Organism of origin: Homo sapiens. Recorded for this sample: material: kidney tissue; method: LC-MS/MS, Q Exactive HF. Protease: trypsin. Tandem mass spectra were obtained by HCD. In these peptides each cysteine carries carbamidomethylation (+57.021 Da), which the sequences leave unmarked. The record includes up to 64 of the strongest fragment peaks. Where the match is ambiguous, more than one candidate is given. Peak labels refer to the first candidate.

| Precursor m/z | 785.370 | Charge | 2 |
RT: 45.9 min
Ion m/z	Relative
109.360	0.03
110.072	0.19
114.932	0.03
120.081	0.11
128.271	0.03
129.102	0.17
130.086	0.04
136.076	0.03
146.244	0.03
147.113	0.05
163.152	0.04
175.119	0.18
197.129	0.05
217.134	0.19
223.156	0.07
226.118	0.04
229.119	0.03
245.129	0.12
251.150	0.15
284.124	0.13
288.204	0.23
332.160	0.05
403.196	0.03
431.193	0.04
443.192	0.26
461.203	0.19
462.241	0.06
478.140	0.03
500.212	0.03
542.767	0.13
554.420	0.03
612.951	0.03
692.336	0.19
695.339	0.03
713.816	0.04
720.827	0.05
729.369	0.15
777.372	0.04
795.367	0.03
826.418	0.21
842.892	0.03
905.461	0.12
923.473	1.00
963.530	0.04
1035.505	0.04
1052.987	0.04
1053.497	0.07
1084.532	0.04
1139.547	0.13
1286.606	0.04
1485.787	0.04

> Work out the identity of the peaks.
147.113 y1
729.369 y7
826.418 y8
923.473 y9
462.241 y9²⁺
1139.547 y11
1286.606 y12
692.336 y13²⁺
284.124 b3
431.193 b4
129.102 y1-H2O
130.086 y1-NH3
905.461 y9-H2O
500.212 b5-H2O
403.196 a4
217.134 internal PF-CO
245.129 internal PF
332.160 internal PFS
461.203 internal PFSE
110.072 imm H
120.081 imm F

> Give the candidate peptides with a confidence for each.
DAPFSEPPGPSGFHK 0.99

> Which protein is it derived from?
Protein WWC3 (WWC3, Q9ULE0), residues 548 to 562.